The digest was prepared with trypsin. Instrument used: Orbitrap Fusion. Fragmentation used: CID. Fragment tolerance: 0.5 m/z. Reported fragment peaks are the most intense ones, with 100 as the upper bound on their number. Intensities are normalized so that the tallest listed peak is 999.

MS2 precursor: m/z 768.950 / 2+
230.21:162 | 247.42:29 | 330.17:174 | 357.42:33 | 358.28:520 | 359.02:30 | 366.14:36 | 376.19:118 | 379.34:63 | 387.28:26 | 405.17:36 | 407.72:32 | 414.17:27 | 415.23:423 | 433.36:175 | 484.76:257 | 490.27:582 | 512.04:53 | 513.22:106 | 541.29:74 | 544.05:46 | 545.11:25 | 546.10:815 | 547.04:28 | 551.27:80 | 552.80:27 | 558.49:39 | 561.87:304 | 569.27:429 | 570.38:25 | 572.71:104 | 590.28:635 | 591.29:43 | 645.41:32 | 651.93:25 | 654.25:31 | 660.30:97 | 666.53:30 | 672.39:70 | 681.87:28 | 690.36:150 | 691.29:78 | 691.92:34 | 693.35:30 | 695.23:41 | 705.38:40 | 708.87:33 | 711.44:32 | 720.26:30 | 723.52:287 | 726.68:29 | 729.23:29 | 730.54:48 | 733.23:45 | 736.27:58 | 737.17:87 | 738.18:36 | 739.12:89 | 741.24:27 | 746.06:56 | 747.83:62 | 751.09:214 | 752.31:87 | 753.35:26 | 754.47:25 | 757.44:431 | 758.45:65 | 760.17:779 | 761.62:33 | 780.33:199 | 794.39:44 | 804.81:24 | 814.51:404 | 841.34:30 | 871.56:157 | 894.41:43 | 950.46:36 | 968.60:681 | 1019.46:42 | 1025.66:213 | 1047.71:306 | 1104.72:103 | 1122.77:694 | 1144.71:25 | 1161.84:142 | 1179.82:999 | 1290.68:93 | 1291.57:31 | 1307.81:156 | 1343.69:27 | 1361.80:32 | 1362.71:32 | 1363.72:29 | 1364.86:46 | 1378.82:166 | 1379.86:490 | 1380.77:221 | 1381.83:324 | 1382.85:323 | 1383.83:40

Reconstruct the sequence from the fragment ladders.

For the precursor at m/z 768.950 in charge state 2+, the neutral mass is 1535.885 Da.

y series (read from the C-terminus; start 19.018, water plus a proton):
y1 376.19: +357.17 = K(+229.16)
y2 433.36: +57.17 = G
y3 490.27: +56.91 = G
y ion 660.30: +170.03 = a gap that fits A + V, or G + L/I (order open)
y ion 757.44: +97.14 = P
y ion 814.51: +57.07 = G
y ion 871.56: +57.05 = G
y ion 968.60: +97.04 = P
y ion 1025.66: +57.06 = G
y ion 1122.77: +97.11 = P
y ion 1179.82: +57.05 = G
MH+ minus the last y ion: 357.07 = Q with the terminal +229.16

b series, N-terminal residue first, counted from a proton (1.007):
b1 358.28: +357.27 = Q with the terminal +229.16
b2 415.23: +56.95 = G
b4 569.27: +154.04 = a gap that fits G + P (order open)
b5 666.53: +97.26 = P
b6 723.52: +56.99 = G
b7 780.33: +56.81 = G
b ion 1047.71: +267.38 = an open gap
b ion 1104.72: +57.01 = G
b ion 1161.84: +57.12 = G
Interval from the last b ion to the full peptide (MH+ less H2O): 357.04 = K(+229.16)

Putting the steps together: (tmt)-QGPGPGGP[170.03 Da]GGK(tmt). This is not a full sequence.

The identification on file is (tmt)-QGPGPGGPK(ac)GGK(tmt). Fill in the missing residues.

170.03 Da is K(ac), whose residues add up to 170.106.
The peptide's calculated mass is 1535.883 Da.

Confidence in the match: very strong, 99%
Explained peaks: 1179.82 is y11 | 760.17 is precursor-H2O²⁺ | 1122.77 is y10 | 968.60 is y8 | 590.28 is y11²⁺ | 490.27 is y3 | 358.28 is b1 | 757.44 is y5 | 569.27 is b4 | 415.23 is b2 | 814.51 is y6 | 1047.71 is b9 | 561.87 is y10²⁺ | 723.52 is b6 | 484.76 is y8²⁺ | 1025.66 is y9 | 780.33 is b7 | 433.36 is y2 | 330.17 is a1 | 871.56 is y7 | 1161.84 is b11 | 376.19 is y1 | 513.22 is y9²⁺ | 1104.72 is b10 | 660.30 is y4 | 551.27 is b4-H2O | 541.29 is a4 | 758.45 is y5 13C | 705.38 is b6-H2O | 666.53 is b5 | 387.28 is a2 | 1144.71 is b11-NH3 | 570.38 is b4 13C